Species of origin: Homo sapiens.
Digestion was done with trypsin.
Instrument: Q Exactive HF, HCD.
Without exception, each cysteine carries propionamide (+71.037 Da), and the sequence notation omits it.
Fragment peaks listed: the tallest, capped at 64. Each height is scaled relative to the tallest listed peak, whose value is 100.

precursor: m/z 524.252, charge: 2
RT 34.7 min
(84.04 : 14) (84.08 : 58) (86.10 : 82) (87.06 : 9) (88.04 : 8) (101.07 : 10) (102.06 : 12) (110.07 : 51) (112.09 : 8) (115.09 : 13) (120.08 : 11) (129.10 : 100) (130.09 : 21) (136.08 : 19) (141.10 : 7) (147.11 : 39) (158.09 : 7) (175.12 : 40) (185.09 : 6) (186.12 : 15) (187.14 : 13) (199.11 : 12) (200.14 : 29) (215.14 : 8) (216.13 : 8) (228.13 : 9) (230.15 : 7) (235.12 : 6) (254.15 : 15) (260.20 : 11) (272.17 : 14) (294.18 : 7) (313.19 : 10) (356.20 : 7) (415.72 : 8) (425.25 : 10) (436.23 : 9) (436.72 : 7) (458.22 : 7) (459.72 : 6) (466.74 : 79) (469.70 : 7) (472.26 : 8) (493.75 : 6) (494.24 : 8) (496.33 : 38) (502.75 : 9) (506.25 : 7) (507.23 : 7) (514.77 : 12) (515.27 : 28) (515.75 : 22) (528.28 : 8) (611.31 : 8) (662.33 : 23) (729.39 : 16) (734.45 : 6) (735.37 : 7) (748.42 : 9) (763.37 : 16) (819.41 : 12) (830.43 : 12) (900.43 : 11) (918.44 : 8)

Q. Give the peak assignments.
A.
ion	m/z
y(1)	175.12
y(3)	436.23
y(5)	662.33
y(7)++	466.74
y(1)-NH3	158.09
y(7)-NH3++	458.22
a(1)	88.04
imm. E-H2O	84.04
imm. N	87.06
imm. E	102.06
imm. R-NH3	112.09
imm. F	120.08

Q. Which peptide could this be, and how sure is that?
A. DNRPENFR (very strong, 98%)

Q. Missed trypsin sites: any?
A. Zero missed sites.

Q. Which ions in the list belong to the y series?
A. y1, y3, y5 and y7.